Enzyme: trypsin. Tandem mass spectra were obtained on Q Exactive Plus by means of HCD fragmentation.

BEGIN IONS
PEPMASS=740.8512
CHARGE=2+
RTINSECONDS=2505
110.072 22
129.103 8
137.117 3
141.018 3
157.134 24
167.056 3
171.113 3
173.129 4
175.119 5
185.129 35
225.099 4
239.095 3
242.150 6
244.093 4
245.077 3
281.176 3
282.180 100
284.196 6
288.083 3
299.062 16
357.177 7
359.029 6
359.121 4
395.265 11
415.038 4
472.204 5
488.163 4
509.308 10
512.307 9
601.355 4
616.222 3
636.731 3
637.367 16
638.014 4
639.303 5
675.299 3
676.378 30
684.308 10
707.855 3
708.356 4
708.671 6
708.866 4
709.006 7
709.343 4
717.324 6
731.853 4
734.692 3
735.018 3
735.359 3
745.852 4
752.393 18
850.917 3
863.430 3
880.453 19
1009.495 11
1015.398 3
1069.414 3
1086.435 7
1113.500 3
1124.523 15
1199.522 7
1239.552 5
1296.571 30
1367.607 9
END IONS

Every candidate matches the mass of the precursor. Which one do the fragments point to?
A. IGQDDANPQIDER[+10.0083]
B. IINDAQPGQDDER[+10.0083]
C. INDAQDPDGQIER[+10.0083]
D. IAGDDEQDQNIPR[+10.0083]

Best fit: D

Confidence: secure, 99%
Matched peaks: 157.134 is a(2)+ | 185.129 is b(2)+ | 242.150 is b(3)+ | 244.093 is internal-QD | 245.077 is internal-DE | 282.180 is y(2)+ | 288.083 is internal-GDD | 357.177 is b(4)+ | 359.121 is internal-AGDD | 395.265 is y(3)+ | 472.204 is b(5)+ | 488.163 is internal-DDEQ | 509.308 is y(4)+ | 637.367 is y(5)+ | 675.299 is y(12)-H2O++ | 684.308 is y(12)++ | 752.393 is y(6)+ | 863.430 is y(7)-NH3+ | 880.453 is y(7)+ | 1009.495 is y(8)+ | 1069.414 is b(10)-NH3+ | 1086.435 is b(10)+ | 1124.523 is y(9)+ | 1199.522 is b(11)+ | 1239.552 is y(10)+ | 1296.571 is b(12)+ | 1367.607 is y(12)+